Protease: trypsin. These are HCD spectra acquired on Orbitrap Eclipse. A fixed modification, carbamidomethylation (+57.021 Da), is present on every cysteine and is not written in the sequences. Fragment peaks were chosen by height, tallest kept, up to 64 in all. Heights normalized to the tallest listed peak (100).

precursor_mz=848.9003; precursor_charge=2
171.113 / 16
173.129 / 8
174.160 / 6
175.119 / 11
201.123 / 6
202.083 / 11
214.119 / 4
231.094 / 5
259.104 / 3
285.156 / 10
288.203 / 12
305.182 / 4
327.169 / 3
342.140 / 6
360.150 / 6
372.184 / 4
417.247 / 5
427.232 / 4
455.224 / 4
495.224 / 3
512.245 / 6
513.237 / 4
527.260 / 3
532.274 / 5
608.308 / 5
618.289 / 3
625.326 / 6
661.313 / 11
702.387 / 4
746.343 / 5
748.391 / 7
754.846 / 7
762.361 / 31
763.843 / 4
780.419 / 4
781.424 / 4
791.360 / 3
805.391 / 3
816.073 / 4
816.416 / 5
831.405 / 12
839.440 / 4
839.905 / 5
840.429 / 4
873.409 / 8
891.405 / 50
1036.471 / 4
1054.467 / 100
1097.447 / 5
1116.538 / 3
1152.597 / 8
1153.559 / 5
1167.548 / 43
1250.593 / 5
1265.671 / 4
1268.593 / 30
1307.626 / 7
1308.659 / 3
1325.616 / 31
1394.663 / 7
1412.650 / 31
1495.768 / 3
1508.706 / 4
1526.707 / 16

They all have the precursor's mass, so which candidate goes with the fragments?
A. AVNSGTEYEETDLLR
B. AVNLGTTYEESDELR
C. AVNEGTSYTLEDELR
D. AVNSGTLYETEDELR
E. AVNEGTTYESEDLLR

D fits best. Matched b and y fragment ions: 11 for A, 9 for B, 10 for C, 17 for D and 7 for E.

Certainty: confident
Fragment assignments:
- 175.119: y1+
- 288.203: y2+
- 417.247: y3+
- 532.274: y4+
- 661.313: y5+
- 762.361: y6+
- 891.405: y7+
- 1054.467: y8+
- 1167.548: y9+
- 1268.593: y10+
- 1325.616: y11+
- 1412.650: y12+
- 1526.707: y13+
- 763.843: y13++
- 171.113: b2+
- 285.156: b3+
- 372.184: b4+
- 1036.471: y8-H2O+
- 1250.593: y10-H2O+
- 1307.626: y11-H2O+
- 1394.663: y12-H2O+
- 1508.706: y13-H2O+
- 754.846: y13-H2O++
- 512.245: b6-H2O+
- 513.237: b6-NH3+
- 625.326: b7-H2O+
- 839.905: p-H2O++
- 202.083: internal NS
- 214.119: internal VN
- 259.104: internal NSG
- 360.150: internal NSGT